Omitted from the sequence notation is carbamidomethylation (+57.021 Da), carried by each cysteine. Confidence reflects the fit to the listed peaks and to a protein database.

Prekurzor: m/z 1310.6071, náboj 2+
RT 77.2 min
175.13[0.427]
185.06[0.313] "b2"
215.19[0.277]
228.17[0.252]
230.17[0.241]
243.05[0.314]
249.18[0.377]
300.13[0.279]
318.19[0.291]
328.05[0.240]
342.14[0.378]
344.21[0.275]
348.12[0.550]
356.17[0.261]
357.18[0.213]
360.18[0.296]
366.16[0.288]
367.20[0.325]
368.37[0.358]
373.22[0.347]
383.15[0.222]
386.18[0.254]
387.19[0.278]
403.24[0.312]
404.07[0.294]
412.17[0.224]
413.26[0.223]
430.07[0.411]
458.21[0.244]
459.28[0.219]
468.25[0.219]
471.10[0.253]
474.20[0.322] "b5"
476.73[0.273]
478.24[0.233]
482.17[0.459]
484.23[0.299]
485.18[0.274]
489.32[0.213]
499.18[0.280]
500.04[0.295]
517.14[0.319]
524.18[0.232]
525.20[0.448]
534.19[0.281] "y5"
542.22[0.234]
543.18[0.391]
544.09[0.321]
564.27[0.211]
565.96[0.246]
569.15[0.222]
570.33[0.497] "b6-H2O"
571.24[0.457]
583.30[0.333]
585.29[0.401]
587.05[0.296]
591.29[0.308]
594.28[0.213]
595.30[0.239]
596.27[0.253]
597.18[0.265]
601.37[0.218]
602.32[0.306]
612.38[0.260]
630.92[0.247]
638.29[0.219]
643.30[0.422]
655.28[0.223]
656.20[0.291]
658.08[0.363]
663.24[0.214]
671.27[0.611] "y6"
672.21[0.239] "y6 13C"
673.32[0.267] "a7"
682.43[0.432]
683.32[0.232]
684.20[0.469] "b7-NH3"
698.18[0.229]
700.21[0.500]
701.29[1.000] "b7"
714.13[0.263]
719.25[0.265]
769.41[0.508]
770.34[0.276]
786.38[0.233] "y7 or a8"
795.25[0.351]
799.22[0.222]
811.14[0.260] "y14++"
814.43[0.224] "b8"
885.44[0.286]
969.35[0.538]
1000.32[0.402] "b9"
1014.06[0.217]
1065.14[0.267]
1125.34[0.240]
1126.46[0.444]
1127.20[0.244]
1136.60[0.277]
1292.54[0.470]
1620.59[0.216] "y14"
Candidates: {"ALSSDNIIWPVMYTNEDHSDNAK": "90%"}
Chemical formula: C113H170N30O40S; Calculated mass: 2619.1911 Da; Precursor error: +3.2 ppm; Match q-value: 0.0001; Observed mass: 2619.200 Da

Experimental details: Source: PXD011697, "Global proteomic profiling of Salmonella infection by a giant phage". Species of origin: Salmonella phage SPN3US. Recorded for this sample: material: cells; medium: M9CA medium with glucose. Digestion: trypsin. MS instrument: Orbitrap Fusion Lumos. The fragment scans are low resolution (about ±0.5 m/z).